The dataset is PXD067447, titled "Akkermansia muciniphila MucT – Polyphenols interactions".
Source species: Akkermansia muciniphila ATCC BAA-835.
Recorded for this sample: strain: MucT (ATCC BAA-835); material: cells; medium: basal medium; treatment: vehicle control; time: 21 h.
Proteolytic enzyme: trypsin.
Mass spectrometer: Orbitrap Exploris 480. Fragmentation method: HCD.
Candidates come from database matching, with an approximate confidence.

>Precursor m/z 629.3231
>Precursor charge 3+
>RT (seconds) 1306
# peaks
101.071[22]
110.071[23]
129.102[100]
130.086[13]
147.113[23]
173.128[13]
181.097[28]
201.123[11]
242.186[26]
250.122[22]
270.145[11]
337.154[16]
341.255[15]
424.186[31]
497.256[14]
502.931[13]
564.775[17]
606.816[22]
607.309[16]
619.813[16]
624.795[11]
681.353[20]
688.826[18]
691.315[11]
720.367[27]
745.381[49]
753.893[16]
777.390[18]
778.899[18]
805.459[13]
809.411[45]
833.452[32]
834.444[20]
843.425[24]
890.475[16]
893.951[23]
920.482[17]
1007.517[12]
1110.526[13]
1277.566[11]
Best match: VTENMVGHKLGEFAPTR (confidence 90%)
Modifications: none | Elemental formula: C82H132N24O25S | Bonds covered: 6 of 16 | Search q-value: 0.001 | From protein: Small ribosomal subunit protein uS19 (rpsS, B2UMT6) | Precursor neutral mass: 1884.947 Da | Order not fixed by the main ion series: N4-K9, E12-R17
Ions assigned: 110.071 = immonium H, 173.128 = a2, 201.123 = b2, 270.145 = APT internal, 720.367 = y6, 777.390 = y7, 778.899 = y14++, 843.425 = y15++, 890.475 = y8, 893.951 = y16++